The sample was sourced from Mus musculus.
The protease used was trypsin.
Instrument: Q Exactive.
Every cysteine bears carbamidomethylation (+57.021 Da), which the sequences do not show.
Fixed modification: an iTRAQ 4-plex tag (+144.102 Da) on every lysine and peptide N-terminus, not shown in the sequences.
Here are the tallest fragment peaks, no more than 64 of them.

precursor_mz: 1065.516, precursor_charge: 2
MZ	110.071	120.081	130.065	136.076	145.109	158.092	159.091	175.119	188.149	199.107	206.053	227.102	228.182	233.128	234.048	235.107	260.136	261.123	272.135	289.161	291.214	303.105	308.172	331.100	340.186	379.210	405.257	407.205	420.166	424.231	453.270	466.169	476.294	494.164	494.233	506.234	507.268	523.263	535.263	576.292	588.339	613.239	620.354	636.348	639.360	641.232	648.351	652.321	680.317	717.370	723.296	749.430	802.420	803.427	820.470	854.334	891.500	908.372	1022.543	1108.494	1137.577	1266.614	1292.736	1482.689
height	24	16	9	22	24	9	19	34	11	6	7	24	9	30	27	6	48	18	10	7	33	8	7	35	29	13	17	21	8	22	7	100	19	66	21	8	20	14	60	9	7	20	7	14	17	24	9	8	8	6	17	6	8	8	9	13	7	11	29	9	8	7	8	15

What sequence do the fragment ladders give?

For precursor m/z 1065.516 and charge 2+: neutral mass 2129.017 Da.

Series: y; read from: C-terminus; start: water plus a proton (19.018):
y1 175.119: +156.101 = R
y2 289.161: +114.042 = N
y4 523.263: +234.102 = a gap (could be A + Y, or F + S, or H + P, in either order)
y5 636.348: +113.085 = L/I
y6 749.430: +113.082 = L/I
y7 820.470: +71.040 = A
y8 891.500: +71.030 = A
y9 1022.543: +131.043 = M
y10 1137.577: +115.034 = D
y11 1266.614: +129.037 = E
y13 1482.689: +216.075 = a gap (could be D + T, or E + S, in either order)
Delta (MH+ - last y): 647.34 = a gap (residues unknown)

b ions, from the N-terminus, starting at a proton (1.007):
b1 260.136: +259.129 = D with the terminal +144.10
b2 407.205: +147.069 = F
b3 535.263: +128.058 = Q
b4 648.351: +113.088 = L/I
b 1108.494: +460.143 = a gap (residues unknown)

Partial sequence: DFQL[216.075 Da]EDMAALL[234.102 Da]NR. Mass does not tell L from I, so L stands for either.

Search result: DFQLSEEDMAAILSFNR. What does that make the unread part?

216.075 Da is SE, whose residues add up to 216.075.
234.102 Da is SF, whose residues add up to 234.100.
The peptide's calculated mass is 2129.022 Da.

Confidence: 0.99
Assignments: 120.081: immonium F, 145.109: intact tag, 158.092: y1-NH3, 175.119: y1, 260.136: b1, 272.135: y2-NH3, 289.161: y2, 379.210: a2, 407.205: b2, 506.234: y4-NH3, 507.268: a3, 523.263: y4, 535.263: b3, 620.354: a4, 636.348: y5, 648.351: b4, 717.370: b5-H2O, 749.430: y6, 820.470: y7, 891.500: y8, 1022.543: y9, 1108.494: b8, 1137.577: y10, 1266.614: y11, 1482.689: y13